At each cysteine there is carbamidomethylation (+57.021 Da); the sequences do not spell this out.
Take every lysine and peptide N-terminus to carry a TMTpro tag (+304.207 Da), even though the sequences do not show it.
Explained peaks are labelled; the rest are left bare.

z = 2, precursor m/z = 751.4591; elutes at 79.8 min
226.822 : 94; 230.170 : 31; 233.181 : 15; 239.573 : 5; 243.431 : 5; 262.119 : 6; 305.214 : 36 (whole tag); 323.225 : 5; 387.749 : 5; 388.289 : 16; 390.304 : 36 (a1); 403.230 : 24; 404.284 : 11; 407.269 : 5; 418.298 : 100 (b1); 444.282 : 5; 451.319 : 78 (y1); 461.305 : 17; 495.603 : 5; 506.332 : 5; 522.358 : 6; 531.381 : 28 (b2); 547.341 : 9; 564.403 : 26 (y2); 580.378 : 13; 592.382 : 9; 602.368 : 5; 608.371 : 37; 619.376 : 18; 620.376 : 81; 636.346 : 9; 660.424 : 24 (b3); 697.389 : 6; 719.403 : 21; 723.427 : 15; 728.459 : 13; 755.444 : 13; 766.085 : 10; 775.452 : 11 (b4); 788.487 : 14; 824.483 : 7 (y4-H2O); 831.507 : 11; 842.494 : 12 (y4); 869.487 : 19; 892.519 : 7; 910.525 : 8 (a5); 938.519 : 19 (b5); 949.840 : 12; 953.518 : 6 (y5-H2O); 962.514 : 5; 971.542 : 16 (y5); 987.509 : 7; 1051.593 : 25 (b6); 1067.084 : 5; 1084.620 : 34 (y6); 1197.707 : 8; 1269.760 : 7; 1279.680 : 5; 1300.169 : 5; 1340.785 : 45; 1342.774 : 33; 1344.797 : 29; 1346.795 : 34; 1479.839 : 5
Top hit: IIES(fo)YLK
Posterior probability: 0.90
PTMs: formylation on S4 | Formula: C58[13C]14H118N10[15N]4O19 | Theoretical neutral mass: 1500.9049 Da | Mass error: -0.8 ppm | Bond coverage: 6 of 6 | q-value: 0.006 | Protein match: Uncharacterized protein (Bd2058, Q6MLF3)

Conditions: Proteins were cut into peptides with trypsin. MS used: Orbitrap Fusion Lumos.